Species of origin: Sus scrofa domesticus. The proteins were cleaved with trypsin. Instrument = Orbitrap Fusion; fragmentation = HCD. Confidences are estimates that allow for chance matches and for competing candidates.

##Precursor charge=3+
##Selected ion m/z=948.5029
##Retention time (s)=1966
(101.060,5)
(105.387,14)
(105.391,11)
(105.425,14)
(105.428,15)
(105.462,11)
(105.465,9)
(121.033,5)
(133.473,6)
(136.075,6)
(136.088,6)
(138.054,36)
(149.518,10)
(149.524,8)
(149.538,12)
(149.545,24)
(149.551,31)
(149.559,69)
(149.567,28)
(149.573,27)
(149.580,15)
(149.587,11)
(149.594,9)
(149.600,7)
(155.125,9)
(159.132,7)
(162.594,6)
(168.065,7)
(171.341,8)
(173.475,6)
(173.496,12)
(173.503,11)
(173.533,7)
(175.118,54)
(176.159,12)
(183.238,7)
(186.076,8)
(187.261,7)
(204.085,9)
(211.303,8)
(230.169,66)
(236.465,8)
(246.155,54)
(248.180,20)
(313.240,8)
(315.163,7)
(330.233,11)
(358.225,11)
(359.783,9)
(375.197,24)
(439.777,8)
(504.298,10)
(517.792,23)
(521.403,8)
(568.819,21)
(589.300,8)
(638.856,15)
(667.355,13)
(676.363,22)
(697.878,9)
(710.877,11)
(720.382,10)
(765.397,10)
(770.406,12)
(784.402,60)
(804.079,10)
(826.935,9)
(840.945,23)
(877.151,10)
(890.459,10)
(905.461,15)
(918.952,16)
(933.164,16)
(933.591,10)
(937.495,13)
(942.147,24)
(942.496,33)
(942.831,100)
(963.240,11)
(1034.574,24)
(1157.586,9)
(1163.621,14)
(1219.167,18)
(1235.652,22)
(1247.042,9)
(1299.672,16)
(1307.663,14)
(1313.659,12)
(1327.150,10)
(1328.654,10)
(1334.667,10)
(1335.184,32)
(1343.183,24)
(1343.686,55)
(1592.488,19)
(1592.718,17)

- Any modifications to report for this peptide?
  Yes; a TMT 6/10/11-plex tag on the N-terminus, a TMT 6/10/11-plex tag on K2 and a TMT 6/10/11-plex tag on K15.

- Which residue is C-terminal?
  Residue: arginine (R).

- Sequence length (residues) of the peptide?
  Peptide length = 18 residues.

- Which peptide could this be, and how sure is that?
  [TMT6plex]-QK[TMT6plex]YEESQSELESSQK[TMT6plex]EAR [near certain]

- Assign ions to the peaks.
  imm. Y at 136.08 | y1 at 175.12 | intact tag at 230.17 | y2 at 246.16 | a1 at 330.23 | b1 at 358.23 | y3 at 375.20 | b3²⁺ at 439.78 | b4²⁺ at 504.30 | y7²⁺ at 517.79 | b5²⁺ at 568.82 | y9²⁺ at 638.86 | b7-H2O²⁺ at 667.36 | b7²⁺ at 676.36 | b8-H2O²⁺ at 710.88 | b9²⁺ at 784.40 | b10²⁺ at 840.95 | b11²⁺ at 905.46 | y14²⁺ at 918.95 | prec-H2O³⁺ at 942.50 | prec-NH3³⁺ at 942.83 | y7 at 1034.57 | y8 at 1163.62 | b16²⁺ at 1299.67 | b17²⁺ at 1335.18

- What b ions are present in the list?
  b1, b3, b4, b5, b7, b9, b10, b11, b16 and b17.

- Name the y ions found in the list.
  y1, y2, y3, y7, y8, y9 and y14.

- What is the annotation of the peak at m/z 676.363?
  It is b7²⁺ at m/z 676.363: the first 7 residues (QKYEESQ), charge 2+.

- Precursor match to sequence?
  Compared with the calculated m/z (948.5045), the error amounts to -1.7 ppm.